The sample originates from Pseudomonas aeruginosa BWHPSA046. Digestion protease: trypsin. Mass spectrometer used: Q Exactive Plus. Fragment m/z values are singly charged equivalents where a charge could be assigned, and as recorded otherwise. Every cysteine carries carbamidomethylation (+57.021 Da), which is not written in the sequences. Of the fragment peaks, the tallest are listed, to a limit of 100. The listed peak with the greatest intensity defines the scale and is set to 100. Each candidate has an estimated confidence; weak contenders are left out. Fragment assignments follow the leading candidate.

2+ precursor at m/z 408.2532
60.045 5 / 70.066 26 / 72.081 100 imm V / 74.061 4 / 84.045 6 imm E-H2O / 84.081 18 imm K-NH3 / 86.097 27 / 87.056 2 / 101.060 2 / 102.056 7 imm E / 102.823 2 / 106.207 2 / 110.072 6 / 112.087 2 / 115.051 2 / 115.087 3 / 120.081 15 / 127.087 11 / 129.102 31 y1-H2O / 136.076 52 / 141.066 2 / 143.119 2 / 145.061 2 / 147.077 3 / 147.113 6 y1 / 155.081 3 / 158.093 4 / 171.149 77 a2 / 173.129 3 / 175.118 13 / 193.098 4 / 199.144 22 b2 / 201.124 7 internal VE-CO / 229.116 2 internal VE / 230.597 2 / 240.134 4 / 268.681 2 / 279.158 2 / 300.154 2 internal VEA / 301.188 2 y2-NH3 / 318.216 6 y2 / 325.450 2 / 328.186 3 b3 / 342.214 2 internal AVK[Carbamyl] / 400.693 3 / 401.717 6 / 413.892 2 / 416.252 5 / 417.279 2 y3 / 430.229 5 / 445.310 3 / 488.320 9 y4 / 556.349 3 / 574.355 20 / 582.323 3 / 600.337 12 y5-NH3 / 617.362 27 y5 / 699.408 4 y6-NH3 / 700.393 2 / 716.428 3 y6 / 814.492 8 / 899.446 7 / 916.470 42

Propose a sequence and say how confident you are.
1. VVEAVK[Carbamyl]K [fairly high]

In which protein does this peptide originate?
L-glutamate/L-aspartate-binding protein (PA1342, Q9I402), residues 71 to 77.

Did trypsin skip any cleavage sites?
Missed cleavages: none.